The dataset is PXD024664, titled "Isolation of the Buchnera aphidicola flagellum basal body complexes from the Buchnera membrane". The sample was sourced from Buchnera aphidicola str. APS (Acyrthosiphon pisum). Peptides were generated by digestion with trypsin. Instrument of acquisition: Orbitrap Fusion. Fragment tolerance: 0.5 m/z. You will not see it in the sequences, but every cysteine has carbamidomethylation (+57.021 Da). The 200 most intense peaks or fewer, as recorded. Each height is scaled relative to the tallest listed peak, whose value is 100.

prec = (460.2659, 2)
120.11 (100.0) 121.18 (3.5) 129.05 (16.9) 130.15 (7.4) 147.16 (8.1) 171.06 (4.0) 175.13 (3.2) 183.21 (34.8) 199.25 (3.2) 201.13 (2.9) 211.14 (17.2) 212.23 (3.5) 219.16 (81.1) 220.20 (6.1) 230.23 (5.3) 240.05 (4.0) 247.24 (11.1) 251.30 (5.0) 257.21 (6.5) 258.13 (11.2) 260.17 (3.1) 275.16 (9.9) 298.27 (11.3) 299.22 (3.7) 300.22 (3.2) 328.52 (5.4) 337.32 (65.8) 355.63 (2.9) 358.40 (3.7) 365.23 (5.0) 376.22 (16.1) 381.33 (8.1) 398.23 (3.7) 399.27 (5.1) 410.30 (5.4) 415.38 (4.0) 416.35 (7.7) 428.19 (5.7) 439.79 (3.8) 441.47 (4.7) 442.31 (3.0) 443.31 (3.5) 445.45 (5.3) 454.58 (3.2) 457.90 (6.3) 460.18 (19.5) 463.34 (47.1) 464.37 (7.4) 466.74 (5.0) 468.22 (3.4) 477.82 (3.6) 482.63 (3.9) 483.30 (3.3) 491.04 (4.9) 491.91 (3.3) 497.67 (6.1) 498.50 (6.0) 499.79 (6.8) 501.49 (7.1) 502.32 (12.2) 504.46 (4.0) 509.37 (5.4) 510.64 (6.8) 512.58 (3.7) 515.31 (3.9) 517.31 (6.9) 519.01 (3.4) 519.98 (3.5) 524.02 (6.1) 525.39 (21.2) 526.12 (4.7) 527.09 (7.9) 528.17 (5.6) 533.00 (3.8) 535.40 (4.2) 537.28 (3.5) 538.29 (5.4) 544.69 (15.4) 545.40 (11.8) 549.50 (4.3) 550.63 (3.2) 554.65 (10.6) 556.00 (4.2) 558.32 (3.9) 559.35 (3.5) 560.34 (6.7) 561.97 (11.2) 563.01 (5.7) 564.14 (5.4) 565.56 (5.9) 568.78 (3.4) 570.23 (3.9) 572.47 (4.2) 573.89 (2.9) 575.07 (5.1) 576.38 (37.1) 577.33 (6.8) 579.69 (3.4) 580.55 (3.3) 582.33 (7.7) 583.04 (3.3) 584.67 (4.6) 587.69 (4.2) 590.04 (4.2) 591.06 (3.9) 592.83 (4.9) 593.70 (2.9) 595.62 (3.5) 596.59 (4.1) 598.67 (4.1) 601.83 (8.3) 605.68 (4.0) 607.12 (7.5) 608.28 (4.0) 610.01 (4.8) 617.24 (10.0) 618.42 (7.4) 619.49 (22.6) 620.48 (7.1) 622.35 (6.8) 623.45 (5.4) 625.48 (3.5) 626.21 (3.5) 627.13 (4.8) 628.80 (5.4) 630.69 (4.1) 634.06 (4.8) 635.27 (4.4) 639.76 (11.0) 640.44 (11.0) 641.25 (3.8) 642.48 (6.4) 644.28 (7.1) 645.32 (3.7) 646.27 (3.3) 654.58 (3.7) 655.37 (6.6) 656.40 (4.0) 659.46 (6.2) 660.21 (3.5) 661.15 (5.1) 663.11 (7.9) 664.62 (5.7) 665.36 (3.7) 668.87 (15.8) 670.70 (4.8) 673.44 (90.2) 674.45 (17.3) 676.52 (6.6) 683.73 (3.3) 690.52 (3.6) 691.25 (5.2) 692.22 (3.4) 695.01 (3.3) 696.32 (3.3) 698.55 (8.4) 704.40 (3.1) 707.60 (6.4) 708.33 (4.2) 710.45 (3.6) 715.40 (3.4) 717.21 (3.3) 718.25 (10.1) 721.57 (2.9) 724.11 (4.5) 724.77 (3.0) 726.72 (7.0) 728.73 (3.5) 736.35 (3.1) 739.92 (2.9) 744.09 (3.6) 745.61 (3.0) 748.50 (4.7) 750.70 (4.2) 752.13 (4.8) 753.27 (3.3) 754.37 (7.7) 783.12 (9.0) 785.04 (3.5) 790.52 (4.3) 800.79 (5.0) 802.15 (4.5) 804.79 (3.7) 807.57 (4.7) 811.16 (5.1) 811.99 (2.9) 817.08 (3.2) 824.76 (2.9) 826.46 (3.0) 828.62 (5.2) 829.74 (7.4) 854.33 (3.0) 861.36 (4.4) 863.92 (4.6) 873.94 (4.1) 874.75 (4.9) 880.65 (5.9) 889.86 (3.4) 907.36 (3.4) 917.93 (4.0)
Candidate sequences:
1. FVPLSTQK (very strong)
Formula: C43H70N10O12
Error: -0.2 ppm
Share of listed intensity explained: 26%
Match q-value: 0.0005
Observed mass: 918.517 Da
Order not shown by the fragments: F1-V2
Fragment ions:
mz,ion
147.16,y_1
275.16,y_2
376.22,y_3
463.34,y_4
576.38,y_5
673.44,y_6
337.32,y_6++
247.24,b_2
258.13,y_2-NH3
219.16,a_2
464.37,y_4 isotope
577.33,y_5 isotope
674.45,y_6 isotope